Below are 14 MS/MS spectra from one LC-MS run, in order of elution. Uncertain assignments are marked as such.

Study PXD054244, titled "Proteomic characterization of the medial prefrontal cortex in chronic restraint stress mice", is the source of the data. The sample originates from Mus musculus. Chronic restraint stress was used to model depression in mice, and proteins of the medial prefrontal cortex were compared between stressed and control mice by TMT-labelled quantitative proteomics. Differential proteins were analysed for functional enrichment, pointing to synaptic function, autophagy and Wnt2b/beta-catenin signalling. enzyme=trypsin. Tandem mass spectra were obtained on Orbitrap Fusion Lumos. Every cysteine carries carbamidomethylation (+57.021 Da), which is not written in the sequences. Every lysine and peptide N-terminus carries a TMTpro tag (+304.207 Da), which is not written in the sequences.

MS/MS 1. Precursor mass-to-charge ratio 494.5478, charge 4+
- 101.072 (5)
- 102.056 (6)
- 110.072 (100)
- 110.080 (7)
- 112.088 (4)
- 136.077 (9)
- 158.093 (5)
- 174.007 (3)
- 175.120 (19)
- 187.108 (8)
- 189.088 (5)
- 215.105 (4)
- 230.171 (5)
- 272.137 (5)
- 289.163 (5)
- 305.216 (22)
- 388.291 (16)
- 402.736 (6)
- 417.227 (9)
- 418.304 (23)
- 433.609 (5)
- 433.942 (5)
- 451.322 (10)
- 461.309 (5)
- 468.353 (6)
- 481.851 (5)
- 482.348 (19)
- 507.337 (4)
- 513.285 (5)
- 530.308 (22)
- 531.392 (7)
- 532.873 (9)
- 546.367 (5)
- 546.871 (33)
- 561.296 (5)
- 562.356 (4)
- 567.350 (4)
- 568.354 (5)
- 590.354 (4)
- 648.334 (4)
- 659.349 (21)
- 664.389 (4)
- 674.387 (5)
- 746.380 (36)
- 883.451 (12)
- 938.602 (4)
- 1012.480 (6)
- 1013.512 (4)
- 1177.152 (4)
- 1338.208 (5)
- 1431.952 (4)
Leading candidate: LLKEHSELQNR
Posterior probability: 99%
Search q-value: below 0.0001
Protein: B-cell receptor-associated protein 29 (Bcap29, Q61334)
Fragment assignments: [(110.072, "imm H"), (746.380, "y6"), (546.871, "b4^2"), (418.304, "b1"), (305.216, "cleaved tag"), (530.308, "y4"), (659.349, "y5"), (482.348, "b3^2"), (175.120, "y1"), (883.451, "y7"), (417.227, "y3"), (531.392, "b2"), (102.056, "imm E"), (1012.480, "y8"), (158.093, "y1-NH3"), (101.072, "imm Q"), (513.285, "y4-NH3"), (272.137, "y2-NH3"), (289.163, "y2"), (562.356, "int KE"), (112.088, "imm R-NH3")]

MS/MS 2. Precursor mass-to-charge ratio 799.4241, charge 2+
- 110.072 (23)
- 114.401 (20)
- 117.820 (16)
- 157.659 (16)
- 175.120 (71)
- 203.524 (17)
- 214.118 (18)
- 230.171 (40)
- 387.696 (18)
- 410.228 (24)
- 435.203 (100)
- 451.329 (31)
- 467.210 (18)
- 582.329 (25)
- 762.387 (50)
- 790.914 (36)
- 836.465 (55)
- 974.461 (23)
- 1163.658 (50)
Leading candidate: YRPDLVDMER
Posterior probability: 90%
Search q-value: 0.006
Protein: Microtubule-actin cross-linking factor 1, isoforms 1/2/3/4 (Macf1, Q9QXZ0)
Fragment assignments: [(435.203, "y3"), (175.120, "y1"), (836.465, "b4"), (762.387, "y6"), (1163.658, "b7"), (790.914, "parent-NH3^2"), (582.329, "b7^2"), (974.461, "y8")]

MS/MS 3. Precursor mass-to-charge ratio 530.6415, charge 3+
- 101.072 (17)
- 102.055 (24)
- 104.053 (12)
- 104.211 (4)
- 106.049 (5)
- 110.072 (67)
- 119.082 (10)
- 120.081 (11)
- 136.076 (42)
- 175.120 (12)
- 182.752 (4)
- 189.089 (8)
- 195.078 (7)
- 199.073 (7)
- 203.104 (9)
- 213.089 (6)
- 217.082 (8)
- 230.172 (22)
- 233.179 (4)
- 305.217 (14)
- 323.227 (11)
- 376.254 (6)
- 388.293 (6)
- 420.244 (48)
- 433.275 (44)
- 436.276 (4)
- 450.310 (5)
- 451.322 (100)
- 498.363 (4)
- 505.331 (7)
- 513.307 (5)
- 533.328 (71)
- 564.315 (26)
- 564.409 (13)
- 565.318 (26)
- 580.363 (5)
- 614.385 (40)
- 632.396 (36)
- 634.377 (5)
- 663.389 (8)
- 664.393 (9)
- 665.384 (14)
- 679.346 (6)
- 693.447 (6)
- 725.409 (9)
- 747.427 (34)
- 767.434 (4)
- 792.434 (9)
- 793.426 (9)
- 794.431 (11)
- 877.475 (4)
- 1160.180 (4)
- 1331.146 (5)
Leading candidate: DLVDTQYK
Posterior probability: 99%
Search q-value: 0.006
Protein: WD repeat and FYVE domain-containing protein 3 (Wdfy3, Q6VNB8)
Fragment assignments: [(451.322, "y1"), (533.328, "b2"), (420.244, "b1"), (136.076, "imm Y"), (614.385, "y2"), (632.396, "b3"), (747.427, "b4"), (101.072, "imm Q"), (305.217, "cleaved tag"), (217.082, "int DT"), (189.089, "int DT-CO"), (505.331, "a2"), (199.073, "int DT-H2O")]

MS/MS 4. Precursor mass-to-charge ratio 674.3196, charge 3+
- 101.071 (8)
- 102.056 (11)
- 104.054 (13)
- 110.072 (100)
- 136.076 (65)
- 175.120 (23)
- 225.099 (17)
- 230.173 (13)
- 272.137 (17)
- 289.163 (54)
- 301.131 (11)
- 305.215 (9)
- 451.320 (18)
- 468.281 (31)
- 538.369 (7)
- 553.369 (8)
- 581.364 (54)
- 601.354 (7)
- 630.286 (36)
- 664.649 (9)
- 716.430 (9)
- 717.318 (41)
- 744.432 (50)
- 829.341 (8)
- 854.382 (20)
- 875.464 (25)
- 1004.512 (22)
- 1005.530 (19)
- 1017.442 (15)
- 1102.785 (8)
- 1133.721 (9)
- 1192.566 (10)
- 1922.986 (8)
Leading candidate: YLYMEYHSPEDNR
Posterior probability: 99%
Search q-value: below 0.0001
Protein: TGF-beta-activated kinase 1 and MAP3K7-binding protein 3 (Tab3, Q571K4)
Fragment assignments: [(110.072, "imm H"), (136.076, "imm Y"), (289.163, "y2"), (581.364, "b2"), (744.432, "b3"), (717.318, "y6"), (630.286, "y5"), (468.281, "b1"), (875.464, "b4"), (175.120, "y1"), (1004.512, "b5"), (854.382, "y7"), (225.099, "int HS"), (272.137, "y2-NH3"), (1017.442, "y8"), (104.054, "imm M"), (301.131, "int YH"), (102.056, "imm E"), (305.215, "cleaved tag"), (716.430, "a3"), (553.369, "a2")]

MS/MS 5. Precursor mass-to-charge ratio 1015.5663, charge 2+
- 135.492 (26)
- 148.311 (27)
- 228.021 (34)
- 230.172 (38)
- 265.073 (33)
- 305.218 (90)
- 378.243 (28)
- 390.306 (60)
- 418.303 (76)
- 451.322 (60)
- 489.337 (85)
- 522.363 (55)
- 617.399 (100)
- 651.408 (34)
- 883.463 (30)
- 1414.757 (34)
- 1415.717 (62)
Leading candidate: LAQPPEFYEEAK
Posterior probability: 99%
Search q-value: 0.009
Protein: Junctional cadherin 5-associated protein (Jcad, Q5DTX6)
Fragment assignments: [(617.399, "b3"), (305.218, "cleaved tag"), (489.337, "b2"), (418.303, "b1"), (390.306, "a1"), (451.322, "y1"), (522.363, "y2"), (651.408, "y3")]

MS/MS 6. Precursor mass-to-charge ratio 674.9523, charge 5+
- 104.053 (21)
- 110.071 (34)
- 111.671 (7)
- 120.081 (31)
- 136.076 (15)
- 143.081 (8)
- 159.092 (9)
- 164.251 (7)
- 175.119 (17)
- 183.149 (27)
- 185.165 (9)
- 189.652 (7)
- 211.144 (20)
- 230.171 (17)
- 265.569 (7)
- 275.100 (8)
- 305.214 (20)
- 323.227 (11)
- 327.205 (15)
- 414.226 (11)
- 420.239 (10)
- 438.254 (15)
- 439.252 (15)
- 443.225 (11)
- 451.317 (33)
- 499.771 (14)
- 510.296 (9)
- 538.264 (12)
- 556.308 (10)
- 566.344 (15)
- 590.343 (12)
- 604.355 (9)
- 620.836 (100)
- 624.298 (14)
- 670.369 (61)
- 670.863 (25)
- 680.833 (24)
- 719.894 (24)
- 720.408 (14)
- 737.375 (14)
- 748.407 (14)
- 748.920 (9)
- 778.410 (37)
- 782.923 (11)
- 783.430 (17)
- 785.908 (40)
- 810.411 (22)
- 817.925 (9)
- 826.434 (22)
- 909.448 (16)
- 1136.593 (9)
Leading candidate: DGRDHIIEVVGSSMPLIGDHQDEDK
Posterior probability: 99%
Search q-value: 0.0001
Protein: Synapsin-1 (Syn1, O88935)
Fragment assignments: [(620.836, "b8^2"), (670.369, "b9^2"), (785.908, "y11^2"), (110.071, "imm H"), (451.317, "y1"), (183.149, "int PL-CO"), (680.833, "y9^2"), (719.894, "b10^2"), (826.434, "b13-H2O^2"), (810.411, "y4"), (104.053, "imm M"), (211.144, "int PL"), (305.214, "cleaved tag"), (783.430, "b12-H2O^2 M+1"), (566.344, "y2"), (748.407, "b11^2"), (499.771, "b6^2"), (624.298, "y8^2"), (737.375, "y10^2"), (538.264, "y6^2"), (782.923, "b12-H2O^2"), (443.225, "b5^2"), (414.226, "b8^3"), (420.239, "b1"), (556.308, "b7^2")]

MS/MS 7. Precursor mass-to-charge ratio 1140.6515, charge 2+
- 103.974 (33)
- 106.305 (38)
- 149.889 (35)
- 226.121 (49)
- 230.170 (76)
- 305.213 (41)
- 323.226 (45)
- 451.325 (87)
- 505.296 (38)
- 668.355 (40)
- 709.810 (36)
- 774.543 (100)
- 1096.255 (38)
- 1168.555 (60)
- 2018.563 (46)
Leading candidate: EAYGSCPVLPQPILK
Posterior probability: 90%
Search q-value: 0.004
Protein: non-specific serine/threonine protein kinase (Araf, E9Q0P8)
Fragment assignments: [(774.543, "y4"), (451.325, "y1"), (1168.555, "b8"), (226.121, "int PQ"), (305.213, "cleaved tag"), (668.355, "b3"), (505.296, "b2")]

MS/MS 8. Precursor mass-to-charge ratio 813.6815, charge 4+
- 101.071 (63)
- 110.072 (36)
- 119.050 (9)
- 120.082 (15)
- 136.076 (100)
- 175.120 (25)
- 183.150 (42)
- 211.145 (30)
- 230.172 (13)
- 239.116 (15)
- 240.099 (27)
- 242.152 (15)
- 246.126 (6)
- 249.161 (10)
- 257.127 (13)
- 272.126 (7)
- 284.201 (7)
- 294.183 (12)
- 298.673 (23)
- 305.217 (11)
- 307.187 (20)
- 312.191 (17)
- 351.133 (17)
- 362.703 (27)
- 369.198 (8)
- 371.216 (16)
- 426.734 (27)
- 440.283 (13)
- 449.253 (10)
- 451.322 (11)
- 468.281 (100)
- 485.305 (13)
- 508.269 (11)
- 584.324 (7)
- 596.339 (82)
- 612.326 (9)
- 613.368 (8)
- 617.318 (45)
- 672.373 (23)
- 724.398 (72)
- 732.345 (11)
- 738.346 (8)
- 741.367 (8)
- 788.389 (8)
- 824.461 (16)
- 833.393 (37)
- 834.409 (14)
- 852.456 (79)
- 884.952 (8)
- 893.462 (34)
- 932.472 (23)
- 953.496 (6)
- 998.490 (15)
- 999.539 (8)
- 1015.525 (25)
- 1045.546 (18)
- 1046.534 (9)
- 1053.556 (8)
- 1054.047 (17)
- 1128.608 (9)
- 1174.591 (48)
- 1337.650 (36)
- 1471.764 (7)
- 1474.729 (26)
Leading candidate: YQQQYLQPLPLTHYELVTDTFGHR
Posterior probability: 99%
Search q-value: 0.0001
Protein: RNA-binding protein 15 (Rbm15, Q0VBL3)
Fragment assignments: [(468.281, "b1"), (136.076, "imm Y"), (596.339, "b2"), (852.456, "b4"), (724.398, "b3"), (101.071, "imm Q"), (1174.591, "y10"), (617.318, "y5"), (183.150, "int PL-CO"), (833.393, "y7"), (1337.650, "y11"), (110.072, "imm H"), (893.462, "y15^2"), (211.145, "int PL"), (1474.729, "y12"), (175.120, "y1"), (1015.525, "b5"), (932.472, "y8"), (1045.546, "y9"), (312.191, "int PLT"), (1054.047, "y18-NH3^2"), (824.461, "a4"), (239.116, "int TH"), (998.490, "b5-NH3"), (242.152, "int LQ"), (120.082, "imm F"), (440.283, "a1"), (257.127, "int QQ"), (294.183, "int PLT-H2O"), (732.345, "y6"), (305.217, "cleaved tag"), (449.253, "int PLTH"), (1128.608, "b6"), (788.389, "y13^2"), (369.198, "y3"), (1053.556, "y18-H2O^2"), (884.952, "y15-NH3^2")]

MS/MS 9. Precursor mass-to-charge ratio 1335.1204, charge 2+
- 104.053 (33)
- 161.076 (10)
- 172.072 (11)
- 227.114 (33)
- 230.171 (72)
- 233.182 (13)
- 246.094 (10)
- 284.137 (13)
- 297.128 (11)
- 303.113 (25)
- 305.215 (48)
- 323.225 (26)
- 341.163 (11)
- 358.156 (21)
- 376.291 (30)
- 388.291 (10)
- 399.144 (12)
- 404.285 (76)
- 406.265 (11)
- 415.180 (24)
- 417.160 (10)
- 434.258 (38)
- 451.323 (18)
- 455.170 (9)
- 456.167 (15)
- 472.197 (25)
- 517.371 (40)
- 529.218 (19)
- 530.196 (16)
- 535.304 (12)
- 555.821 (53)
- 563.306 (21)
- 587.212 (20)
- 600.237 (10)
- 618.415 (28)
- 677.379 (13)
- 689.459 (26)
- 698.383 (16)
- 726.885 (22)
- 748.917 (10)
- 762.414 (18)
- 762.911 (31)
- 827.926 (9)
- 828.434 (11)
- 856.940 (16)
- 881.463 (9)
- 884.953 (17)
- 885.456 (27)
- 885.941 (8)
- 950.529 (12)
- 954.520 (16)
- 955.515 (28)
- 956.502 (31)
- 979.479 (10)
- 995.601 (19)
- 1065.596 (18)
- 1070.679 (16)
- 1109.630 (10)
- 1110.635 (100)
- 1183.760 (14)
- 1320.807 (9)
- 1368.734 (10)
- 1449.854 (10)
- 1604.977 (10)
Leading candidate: EEKDPGMGAMGGMGGGMGGGMF
Posterior probability: 90%
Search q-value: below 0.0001
Protein: 60 kDa heat shock protein, mitochondrial (Hspd1, P63038)
Fragment assignments: [(1110.635, "b4"), (305.215, "cleaved tag"), (434.258, "b1"), (104.053, "imm M"), (885.456, "b12^2 M+1"), (563.306, "b2"), (995.601, "b3"), (884.953, "b12^2"), (535.304, "a2"), (297.128, "y2"), (406.265, "a1")]

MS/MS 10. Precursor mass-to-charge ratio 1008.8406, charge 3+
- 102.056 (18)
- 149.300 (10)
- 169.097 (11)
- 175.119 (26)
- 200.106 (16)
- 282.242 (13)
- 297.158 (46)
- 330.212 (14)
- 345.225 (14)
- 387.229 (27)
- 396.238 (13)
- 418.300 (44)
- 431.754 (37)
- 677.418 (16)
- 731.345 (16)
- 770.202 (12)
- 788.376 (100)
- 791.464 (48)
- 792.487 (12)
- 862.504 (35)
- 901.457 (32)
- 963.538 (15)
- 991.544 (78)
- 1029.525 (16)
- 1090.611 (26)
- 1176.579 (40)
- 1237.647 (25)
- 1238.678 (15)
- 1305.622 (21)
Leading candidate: ITGTNAEVM[+15.9949]PAQWEFQIGPCEGIR
Posterior probability: 99%
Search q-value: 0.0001
Protein: Glutamine synthetase (Glul, P15105)
Fragment assignments: [(788.376, "y7"), (991.544, "b7"), (791.464, "b5"), (297.158, "int PAQ"), (418.300, "b1"), (1176.579, "y10"), (862.504, "b6"), (901.457, "y8"), (1090.611, "b8"), (175.119, "y1"), (1237.647, "b9"), (1305.622, "y11"), (102.056, "imm E"), (677.418, "b4"), (731.345, "y6"), (200.106, "int AQ"), (1029.525, "y9"), (345.225, "y3"), (169.097, "int PA")]

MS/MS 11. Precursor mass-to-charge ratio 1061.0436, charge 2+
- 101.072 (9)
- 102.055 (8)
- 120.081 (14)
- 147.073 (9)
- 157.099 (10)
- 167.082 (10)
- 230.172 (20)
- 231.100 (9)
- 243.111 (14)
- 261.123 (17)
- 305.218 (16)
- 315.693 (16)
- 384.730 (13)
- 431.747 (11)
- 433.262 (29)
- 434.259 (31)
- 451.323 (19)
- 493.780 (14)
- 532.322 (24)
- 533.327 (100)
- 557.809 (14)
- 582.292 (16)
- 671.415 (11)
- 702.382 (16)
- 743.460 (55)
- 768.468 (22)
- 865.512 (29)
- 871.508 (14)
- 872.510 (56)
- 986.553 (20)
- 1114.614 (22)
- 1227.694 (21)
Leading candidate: EVPLENQLQSMEVTEA
Posterior probability: 90%
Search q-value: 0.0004
Protein: Serine--tRNA ligase, cytoplasmic (Sars1, P26638)
Fragment assignments: [(533.327, "b2"), (872.510, "b5"), (743.460, "b4"), (434.259, "b1"), (1114.614, "b7"), (1227.694, "b8"), (986.553, "b6"), (582.292, "int PLENQ"), (305.218, "cleaved tag"), (243.111, "int NQ"), (231.100, "int TE"), (101.072, "imm Q"), (102.055, "imm E")]

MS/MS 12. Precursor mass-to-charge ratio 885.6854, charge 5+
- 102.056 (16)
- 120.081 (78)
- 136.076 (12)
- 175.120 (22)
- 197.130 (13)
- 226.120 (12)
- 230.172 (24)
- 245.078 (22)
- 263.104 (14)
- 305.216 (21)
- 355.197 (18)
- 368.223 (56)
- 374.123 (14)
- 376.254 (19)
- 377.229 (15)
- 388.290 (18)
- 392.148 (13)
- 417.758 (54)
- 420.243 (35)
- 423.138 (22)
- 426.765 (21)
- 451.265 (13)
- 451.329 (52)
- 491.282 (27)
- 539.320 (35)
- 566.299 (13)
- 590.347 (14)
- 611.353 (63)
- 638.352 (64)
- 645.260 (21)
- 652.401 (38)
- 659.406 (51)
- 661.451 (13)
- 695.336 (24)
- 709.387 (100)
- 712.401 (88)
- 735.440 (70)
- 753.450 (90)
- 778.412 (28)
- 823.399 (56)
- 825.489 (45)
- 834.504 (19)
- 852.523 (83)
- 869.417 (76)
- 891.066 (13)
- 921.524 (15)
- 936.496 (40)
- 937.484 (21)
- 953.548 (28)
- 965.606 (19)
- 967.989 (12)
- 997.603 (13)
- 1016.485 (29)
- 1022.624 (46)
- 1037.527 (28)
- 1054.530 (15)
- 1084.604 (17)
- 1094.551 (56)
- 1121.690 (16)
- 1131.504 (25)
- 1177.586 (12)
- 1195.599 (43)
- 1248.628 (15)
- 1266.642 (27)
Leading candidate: AYLTVLGVPEKPQISGFSSPVM[+15.9949]EGDLMQLTCK
Posterior probability: 70%
Also possible: AYLTVLGVPEKPQISGFSSPVMEGDLM[+15.9949]QLTCK (prob. 15%)
Protein: Cell adhesion molecule 2 (Cadm2, Q8BLQ9)
Fragment assignments for the leading candidate: [(753.450, "b4"), (712.401, "y3"), (852.523, "b5"), (120.081, "imm F"), (735.440, "b4-H2O"), (611.353, "y2"), (823.399, "y11^2"), (659.406, "int PEK"), (1022.624, "b7"), (825.489, "y4"), (652.401, "b3"), (539.320, "b2"), (953.548, "y5"), (305.216, "cleaved tag"), (645.260, "int PVM[+15.9949]EGD"), (965.606, "b6"), (834.504, "b5-H2O"), (376.254, "b1"), (1121.690, "b8"), (102.056, "imm E"), (997.603, "int PEKPQI"), (197.130, "int VP"), (226.120, "int PQ"), (136.076, "imm Y")]

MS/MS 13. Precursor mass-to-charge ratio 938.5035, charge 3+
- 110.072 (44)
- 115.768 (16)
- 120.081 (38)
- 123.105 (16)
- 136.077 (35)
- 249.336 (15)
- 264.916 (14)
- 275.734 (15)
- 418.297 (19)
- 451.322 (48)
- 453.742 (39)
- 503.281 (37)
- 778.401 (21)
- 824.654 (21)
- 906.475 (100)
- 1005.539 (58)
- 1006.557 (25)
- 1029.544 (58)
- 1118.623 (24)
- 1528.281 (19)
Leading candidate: ITEEEVISGFYLVPACSYK
Posterior probability: 90%
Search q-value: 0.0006
Protein: Nucleotidyltransferase MB21D2 (Mb21d2, Q8C525)
Fragment assignments: [(906.475, "b5"), (1005.539, "b6"), (1029.544, "y6"), (451.322, "y1"), (120.081, "imm F"), (136.077, "imm Y"), (1118.623, "b7"), (418.297, "b1")]

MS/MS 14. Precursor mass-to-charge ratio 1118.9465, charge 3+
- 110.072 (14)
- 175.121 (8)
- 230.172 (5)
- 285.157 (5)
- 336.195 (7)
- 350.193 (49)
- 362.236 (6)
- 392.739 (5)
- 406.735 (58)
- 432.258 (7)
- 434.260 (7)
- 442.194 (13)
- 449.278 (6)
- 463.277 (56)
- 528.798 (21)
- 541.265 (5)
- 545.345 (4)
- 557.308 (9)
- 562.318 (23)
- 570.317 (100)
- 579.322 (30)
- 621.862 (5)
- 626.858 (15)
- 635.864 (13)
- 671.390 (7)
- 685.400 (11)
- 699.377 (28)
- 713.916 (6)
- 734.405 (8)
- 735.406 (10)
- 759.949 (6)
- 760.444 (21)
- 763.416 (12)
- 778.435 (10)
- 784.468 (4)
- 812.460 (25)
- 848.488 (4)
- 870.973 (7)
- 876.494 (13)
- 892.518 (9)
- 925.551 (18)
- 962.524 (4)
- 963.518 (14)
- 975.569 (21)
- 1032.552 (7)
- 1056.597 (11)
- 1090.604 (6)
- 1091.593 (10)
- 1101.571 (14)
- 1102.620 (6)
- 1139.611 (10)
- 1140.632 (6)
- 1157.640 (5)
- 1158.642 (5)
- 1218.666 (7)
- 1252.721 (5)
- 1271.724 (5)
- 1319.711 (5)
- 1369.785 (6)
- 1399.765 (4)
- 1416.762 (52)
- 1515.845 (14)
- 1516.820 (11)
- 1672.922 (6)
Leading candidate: EQHLLMTLVGEQGVVPTQDVLSMLSGIR
Posterior probability: 99%
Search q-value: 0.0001
Protein: Podocalyxin-like protein 2 (Podxl2, Q8CAE9)
Fragment assignments: [(570.317, "b7-H2O^2"), (406.735, "b4^2"), (463.277, "b5^2"), (1416.762, "y13"), (350.193, "b3^2"), (579.322, "b7^2"), (699.377, "b3"), (812.460, "b4"), (562.318, "b2"), (528.798, "b6^2"), (975.569, "y9"), (925.551, "b5"), (626.858, "b8-H2O^2"), (110.072, "imm H"), (1515.845, "y14"), (442.194, "int PTQD"), (876.494, "y8"), (635.864, "b8^2"), (763.416, "y7"), (685.400, "b9^2"), (1056.597, "b6"), (1139.611, "b7-H2O"), (778.435, "b11^2"), (175.121, "y1"), (671.390, "a3"), (870.973, "b13^2"), (1218.666, "y11"), (432.258, "y4"), (434.260, "b1"), (1090.604, "y10"), (1369.785, "b9"), (713.916, "b10^2"), (1252.721, "b8-H2O"), (541.265, "int PTQDV"), (285.157, "int QGV"), (1158.642, "b7 M+1"), (1319.711, "y12"), (1157.640, "b7"), (784.468, "a4"), (545.345, "y5")]